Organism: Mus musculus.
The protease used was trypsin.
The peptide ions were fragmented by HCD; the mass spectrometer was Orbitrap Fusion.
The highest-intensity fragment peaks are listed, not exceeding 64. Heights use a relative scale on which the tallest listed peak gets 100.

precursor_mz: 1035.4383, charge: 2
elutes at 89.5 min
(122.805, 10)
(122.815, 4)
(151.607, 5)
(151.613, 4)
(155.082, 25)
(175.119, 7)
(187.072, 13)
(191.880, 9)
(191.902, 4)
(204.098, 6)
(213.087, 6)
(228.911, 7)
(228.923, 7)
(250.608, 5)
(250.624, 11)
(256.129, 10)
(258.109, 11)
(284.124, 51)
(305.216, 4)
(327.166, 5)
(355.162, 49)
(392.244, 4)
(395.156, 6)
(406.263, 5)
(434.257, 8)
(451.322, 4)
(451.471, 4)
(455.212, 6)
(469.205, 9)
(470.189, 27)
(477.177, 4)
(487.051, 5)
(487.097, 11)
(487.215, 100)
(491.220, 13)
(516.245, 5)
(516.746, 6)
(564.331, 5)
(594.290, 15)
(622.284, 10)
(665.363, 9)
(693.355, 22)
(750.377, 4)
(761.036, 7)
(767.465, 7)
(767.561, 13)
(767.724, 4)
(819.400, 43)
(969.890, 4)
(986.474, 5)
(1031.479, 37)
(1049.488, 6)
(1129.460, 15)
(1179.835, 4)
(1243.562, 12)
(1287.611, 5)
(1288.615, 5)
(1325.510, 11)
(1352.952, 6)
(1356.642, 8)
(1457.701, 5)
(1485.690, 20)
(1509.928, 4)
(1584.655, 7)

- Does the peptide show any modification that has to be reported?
  Yes, it bears a TMTpro tag on the N-terminus, carbamidomethylation on C2 and phosphorylation on S5.

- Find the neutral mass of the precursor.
  With 1.00728 as the proton mass, (m/z − 1.00728) × 2 = 2068.862 Da.

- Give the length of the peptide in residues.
  16 residues.

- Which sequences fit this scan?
  (tmtpro)-EC(cam)VGS(ph)PDPDLEPGEAN
Reliability: confident

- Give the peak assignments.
  155.082 is int. PG, 187.072 is y2-NH3, 204.098 is y2, 213.087 is int. PD, 258.109 is int. GEA, 284.124 is int. EPG, 305.216 is whole tag, 355.162 is int. PGEA, 406.263 is a1, 434.257 is b1, 455.212 is int. PDLE, 469.205 is y5-H2O, 470.189 is y5-NH3, 487.215 is y5, 594.290 is b2, 665.363 is a3, 693.355 is b3, 750.377 is b4, 819.400 is b5-H3PO4, 1031.479 is b7-H3PO4, 1129.460 is b7, 1243.562 is b9-H3PO4, 1356.642 is b10-H3PO4, 1485.690 is b11-H3PO4

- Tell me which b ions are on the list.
  b1, b2, b3, b4 and b7.